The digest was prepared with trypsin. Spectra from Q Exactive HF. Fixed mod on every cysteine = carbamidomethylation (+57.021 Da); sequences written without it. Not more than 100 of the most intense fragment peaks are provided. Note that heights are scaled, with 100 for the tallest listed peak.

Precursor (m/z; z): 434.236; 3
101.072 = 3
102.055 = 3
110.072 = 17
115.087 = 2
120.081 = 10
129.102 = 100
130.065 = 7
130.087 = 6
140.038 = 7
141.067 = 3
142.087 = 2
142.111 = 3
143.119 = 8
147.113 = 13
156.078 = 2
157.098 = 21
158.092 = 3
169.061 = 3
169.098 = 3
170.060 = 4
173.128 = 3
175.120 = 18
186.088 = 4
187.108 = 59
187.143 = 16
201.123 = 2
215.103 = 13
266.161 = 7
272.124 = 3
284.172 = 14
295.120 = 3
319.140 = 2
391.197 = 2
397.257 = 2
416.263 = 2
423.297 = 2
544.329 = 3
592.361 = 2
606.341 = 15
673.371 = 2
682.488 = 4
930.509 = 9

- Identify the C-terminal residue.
  K, lysine.

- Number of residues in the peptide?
  It has 12 residues.

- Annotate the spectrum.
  {"y1": 147.11, "y2": 284.17, "y3": 397.26, "y4": 544.33, "y5": 673.37, "y8": 930.51, "b2": 157.10, "b3": 272.12, "y1-NH3": 130.09, "y2-H2O": 266.16, "a2": 129.10, "int SI-CO": 173.13, "int VD-CO": 187.11, "int SI": 201.12, "int VD": 215.10, "immonium E": 102.06, "immonium H": 110.07, "immonium F": 120.08}

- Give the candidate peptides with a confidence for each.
  GVDVGSIEFIHK
Confidence: secure

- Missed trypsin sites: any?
  No missed cleavages.

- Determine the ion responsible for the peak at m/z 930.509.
  m/z 930.509 is due to y8, that is, the last 8 residues (GSIEFIHK), charge 1+.

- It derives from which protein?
  Heme ABC transporter ATP-binding protein (RSA3_01105, A0A147FCB7, Microbacterium testaceum), residues 429 to 440; number of other genes with the same peptide: 4.

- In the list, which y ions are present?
  y1, y2, y3, y4, y5 and y8.